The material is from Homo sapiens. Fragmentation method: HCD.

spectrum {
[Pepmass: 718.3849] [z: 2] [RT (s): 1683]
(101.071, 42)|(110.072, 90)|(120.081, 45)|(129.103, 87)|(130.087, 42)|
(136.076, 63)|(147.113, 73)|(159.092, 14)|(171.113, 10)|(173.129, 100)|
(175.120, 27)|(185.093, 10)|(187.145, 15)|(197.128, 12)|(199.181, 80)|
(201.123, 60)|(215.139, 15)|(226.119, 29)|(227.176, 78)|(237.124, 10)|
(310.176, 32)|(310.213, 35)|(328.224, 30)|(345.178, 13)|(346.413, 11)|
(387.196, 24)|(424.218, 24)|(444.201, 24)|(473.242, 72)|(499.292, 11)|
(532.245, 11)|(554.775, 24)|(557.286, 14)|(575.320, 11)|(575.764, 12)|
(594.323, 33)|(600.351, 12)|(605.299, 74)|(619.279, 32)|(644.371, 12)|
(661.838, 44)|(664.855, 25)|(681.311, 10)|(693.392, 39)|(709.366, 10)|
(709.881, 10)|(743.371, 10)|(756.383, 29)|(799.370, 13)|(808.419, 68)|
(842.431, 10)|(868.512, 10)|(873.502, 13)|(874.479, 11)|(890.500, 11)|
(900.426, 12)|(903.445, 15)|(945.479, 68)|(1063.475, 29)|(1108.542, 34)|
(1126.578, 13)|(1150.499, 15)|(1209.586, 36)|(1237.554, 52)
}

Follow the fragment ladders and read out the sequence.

Precursor m/z 718.3849, charge 2+, neutral mass 1434.755 Da.

Take water plus a proton (19.018) as the start and read the y series from the C-terminus:
y1 147.113: +128.095 = K
y2 310.176: +163.063 = Y
y3 424.218: +114.042 = N
y5 594.323: +170.105 = perhaps A + V, or G + L/I (order unknown)
y6 693.392: +99.069 = V
y7 808.419: +115.027 = D
y8 945.479: +137.060 = H
y9 1108.542: +163.063 = Y
y10 1209.586: +101.044 = T
The whole peptide (MH+) lies 226.18 above the last y ion, matching tentatively L/I + L/I

b series, reading in from the N-terminus, initial value a proton (1.007):
b2 227.176: +226.169 = tentatively L/I + L/I
b3 328.224: +101.048 = T
b(n) 743.371: +415.147 = a gap, left open
b(n) 842.431: +99.060 = V
b(n) 1126.578: +284.147 = perhaps F + H, or Q + R (order unknown)
Whole peptide (MH+, less water) minus the last b ion: 291.17 = perhaps K + Y (order unknown)

These singly charged ions give only part of the sequence: [226.169 Da]TYHDV[170.105 Da]NYK.

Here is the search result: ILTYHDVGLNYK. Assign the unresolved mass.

226.169: IL, 226.168 by calculation
170.105: GL, 170.106 by calculation
The whole peptide comes to 1434.751 Da, against 1434.755 measured.

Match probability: 99%
What each peak is: H immonium at 110.072, y1-H2O+ at 129.103, y1-NH3+ at 130.087, Y immonium at 136.076, y1+ at 147.113, int(GL) at 171.113, int(LT-CO) at 187.145, int(LT-H2O) at 197.128, a2+ at 199.181, int(LT) at 215.139, b2+ at 227.176, y2+ at 310.176, b3-H2O+ at 310.213, b3+ at 328.224, y3+ at 424.218, y8++ at 473.242, y9++ at 554.775, y5+ at 594.323, y10++ at 605.299, y11++ at 661.838, y6+ at 693.392, b6+ at 743.371, y7+ at 808.419, b7+ at 842.431, y8+ at 945.479, y9+ at 1108.542, b10+ at 1126.578, y10+ at 1209.586
Further peaks fit a co-eluting peptide: SLSSC(cam)FAQLC(cam)HK/2 at m/z 719.34, with b2+ at 201.123, y3+ at 444.201, y4+ at 557.286, y6+ at 756.383, y7+ at 903.445, y8+ at 1063.475